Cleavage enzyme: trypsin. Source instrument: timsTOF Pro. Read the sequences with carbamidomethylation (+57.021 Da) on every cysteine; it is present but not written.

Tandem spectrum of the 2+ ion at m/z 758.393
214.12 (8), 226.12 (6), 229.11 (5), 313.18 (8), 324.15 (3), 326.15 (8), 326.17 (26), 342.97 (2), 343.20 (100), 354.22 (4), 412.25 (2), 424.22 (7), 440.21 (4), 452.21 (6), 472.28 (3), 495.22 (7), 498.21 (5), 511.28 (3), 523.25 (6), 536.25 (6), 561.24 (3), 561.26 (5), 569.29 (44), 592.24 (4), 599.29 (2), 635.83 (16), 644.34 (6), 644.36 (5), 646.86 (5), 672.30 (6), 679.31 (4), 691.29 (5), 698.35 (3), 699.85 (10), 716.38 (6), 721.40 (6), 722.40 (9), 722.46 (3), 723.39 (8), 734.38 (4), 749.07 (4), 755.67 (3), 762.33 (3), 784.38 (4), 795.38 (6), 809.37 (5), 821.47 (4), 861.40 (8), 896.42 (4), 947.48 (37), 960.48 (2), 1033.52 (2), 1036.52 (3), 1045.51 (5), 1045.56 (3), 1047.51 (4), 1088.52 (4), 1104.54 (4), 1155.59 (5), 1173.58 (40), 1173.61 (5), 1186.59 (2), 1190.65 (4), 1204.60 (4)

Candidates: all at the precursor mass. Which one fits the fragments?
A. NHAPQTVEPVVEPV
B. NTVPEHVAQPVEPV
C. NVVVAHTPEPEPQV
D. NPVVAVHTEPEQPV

C = NVVVAHTPEPEPQV.

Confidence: 99%
Assigned peaks:
b2	214.12
PQ internal	226.12
y2-NH3	229.11
b3	313.18
PEP internal	324.15
y3-NH3	326.17
y3	343.20
b4	412.25
PEPQ internal	452.21
y5	569.29
b12 2+	635.83
y6	698.35
b13 2+	699.85
b7	721.40
y7	795.38
b9	947.48
y10	1104.54
b11-H2O	1155.59
b11	1173.58
y11-NH3	1186.59